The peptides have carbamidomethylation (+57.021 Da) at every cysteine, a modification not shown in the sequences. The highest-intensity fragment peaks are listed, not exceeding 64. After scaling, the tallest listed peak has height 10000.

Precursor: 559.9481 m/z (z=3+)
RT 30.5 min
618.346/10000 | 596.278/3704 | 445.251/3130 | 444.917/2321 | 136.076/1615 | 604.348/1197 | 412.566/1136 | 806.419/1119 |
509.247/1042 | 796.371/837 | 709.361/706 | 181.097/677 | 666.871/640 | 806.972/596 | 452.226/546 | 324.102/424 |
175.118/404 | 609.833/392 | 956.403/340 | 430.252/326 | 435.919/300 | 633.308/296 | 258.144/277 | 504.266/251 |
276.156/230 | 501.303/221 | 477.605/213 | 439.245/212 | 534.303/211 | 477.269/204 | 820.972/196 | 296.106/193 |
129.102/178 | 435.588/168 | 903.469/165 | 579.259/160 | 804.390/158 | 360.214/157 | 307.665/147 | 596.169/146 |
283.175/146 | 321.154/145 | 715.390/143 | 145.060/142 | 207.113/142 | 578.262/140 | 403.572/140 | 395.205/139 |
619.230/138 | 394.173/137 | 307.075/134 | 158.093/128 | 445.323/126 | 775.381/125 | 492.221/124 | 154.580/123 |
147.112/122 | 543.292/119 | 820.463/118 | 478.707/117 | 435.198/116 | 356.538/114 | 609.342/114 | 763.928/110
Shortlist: not identified
Measured neutral mass: 1676.822 Da

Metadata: The origin of the sample is Homo sapiens. The study profiles the synovial fluid proteome of patients with late-stage knee osteoarthritis (arthroplasty), early knee osteoarthritis (arthroscopy for degenerative meniscal tear) and deceased controls without knee osteoarthritis. It examines differential expression and protein co-expression across the groups. Samples were measured mainly by data-independent acquisition, with some data-dependent runs. Recorded for this sample: material: synovial fluid; clinical group: knee osteoarthritis. Proteins were subjected to digestion with trypsin. Tandem mass spectra were obtained on Q Exactive HF-X by means of HCD fragmentation.